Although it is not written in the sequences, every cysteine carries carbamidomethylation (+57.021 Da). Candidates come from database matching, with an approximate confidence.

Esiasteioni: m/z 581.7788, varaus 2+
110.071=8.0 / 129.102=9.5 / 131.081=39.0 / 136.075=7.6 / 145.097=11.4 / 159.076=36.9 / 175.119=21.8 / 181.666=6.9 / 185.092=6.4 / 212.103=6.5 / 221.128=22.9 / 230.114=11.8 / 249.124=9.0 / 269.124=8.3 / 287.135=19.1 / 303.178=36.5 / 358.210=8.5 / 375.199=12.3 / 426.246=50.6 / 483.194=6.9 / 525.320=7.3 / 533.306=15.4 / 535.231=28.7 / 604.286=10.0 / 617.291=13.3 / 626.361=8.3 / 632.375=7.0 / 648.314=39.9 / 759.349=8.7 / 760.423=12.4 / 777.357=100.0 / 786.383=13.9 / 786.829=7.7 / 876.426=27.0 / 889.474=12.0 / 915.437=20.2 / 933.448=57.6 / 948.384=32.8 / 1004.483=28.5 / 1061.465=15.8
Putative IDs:
1. SAAGVELCAER	0.99
Formula: C46H79N15O18S; Calculated monoisotopic mass: 1161.5448 Da; Error: -1.5 ppm; Backbone bonds with an ion: 8 of 10; Protein's organism: Mycobacterium tuberculosis; Neutral mass: 1161.543 Da
Peak assignments:
110.071=8.0 = ? / 129.102=9.5 = ? / 131.081=39.0 = a2 / 136.075=7.6 = ? / 145.097=11.4 = ? / 159.076=36.9 = b2 / 175.119=21.8 = y1 / 181.666=6.9 = ? / 185.092=6.4 = ? / 212.103=6.5 = b3-H2O / 221.128=22.9 = ? / 230.114=11.8 = b3 / 249.124=9.0 = ? / 269.124=8.3 = b4-H2O / 287.135=19.1 = b4 / 303.178=36.5 = ? / 358.210=8.5 = ? / 375.199=12.3 = y3 / 426.246=50.6 = ? / 483.194=6.9 = ? / 525.320=7.3 = ? / 533.306=15.4 = ? / 535.231=28.7 = y4 / 604.286=10.0 = ? / 617.291=13.3 = ? / 626.361=8.3 = ? / 632.375=7.0 = ? / 648.314=39.9 = y5 / 759.349=8.7 = y6-H2O / 760.423=12.4 = ? / 777.357=100.0 = y6 / 786.383=13.9 = ? / 786.829=7.7 = ? / 876.426=27.0 = y7 / 889.474=12.0 = ? / 915.437=20.2 = y8-H2O / 933.448=57.6 = y8 / 948.384=32.8 = ? / 1004.483=28.5 = y9 / 1061.465=15.8 = ?

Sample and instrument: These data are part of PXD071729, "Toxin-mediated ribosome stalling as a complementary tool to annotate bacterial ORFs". The sample is from Mycobacterium tuberculosis H37Rv. Proteins were proteolysed with trypsin. The mass spectrometer was Orbitrap Eclipse.